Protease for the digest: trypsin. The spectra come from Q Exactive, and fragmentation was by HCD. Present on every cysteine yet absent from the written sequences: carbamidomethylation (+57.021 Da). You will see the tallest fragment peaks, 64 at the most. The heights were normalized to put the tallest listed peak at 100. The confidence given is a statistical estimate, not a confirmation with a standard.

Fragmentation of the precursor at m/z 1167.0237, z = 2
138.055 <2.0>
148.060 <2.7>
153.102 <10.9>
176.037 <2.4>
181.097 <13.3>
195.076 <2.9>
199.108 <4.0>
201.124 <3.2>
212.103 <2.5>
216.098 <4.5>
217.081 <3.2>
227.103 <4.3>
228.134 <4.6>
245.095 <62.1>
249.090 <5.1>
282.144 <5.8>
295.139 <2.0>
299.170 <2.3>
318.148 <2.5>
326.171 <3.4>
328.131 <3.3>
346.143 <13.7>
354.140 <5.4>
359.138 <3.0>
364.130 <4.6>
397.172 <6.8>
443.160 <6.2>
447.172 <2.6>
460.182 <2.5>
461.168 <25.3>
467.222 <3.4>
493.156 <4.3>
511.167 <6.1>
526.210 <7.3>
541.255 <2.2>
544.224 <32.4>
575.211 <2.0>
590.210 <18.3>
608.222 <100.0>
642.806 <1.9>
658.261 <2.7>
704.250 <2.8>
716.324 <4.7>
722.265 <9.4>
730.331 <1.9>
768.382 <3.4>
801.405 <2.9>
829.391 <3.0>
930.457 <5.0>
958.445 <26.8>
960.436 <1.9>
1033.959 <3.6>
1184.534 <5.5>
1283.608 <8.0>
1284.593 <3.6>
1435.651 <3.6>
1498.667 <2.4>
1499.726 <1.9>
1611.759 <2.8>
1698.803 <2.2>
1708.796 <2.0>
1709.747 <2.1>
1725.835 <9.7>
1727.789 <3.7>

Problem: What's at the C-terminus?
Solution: Glutamate, E.

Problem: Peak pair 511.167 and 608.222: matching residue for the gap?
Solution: The gap comes to 97.055. The residue that fits is proline (P), residue mass 97.053.

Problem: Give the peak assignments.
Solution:
y1 +E 148.060
y3 +TD 364.130
y4 +M[Oxidation] 511.167
y5 +P 608.222
y6 +N 722.265
b6 716.324
b7 +L 829.391
b8 +E 958.445
b10 +PE 1184.534
b11 +V 1283.608
b14 +SQL 1611.759
b15 +N 1725.835
y4-CH4SO 447.172
y4-H2O 493.156
y5-CH4SO 544.224
y5-H2O 590.210
y6-CH4SO 658.261
y6-H2O 704.250
b15-NH3 1708.796
a2 201.124
a7 801.405
int. EP-CO 199.108
int. NP 212.103
int. SQ 216.098
int. DT 217.081
int. EP 227.103
int. LN 228.134
int. PM[Oxidation] 245.095
int. M[Oxidation]T 249.090
int. PEV 326.171
int. PM[Oxidation]T-H2O 328.131
int. PM[Oxidation]T 346.143
int. NPM[Oxidation] 359.138
int. NPM[Oxidation]T 460.182
int. PM[Oxidation]TD 461.168

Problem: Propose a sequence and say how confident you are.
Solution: VEDTDRLEPEVSQLNPM[Oxidation]TDE
Confidence in the match: 0.99
Alternatives: -

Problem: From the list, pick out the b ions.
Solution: b6, b7, b8, b10, b11, b14 and b15.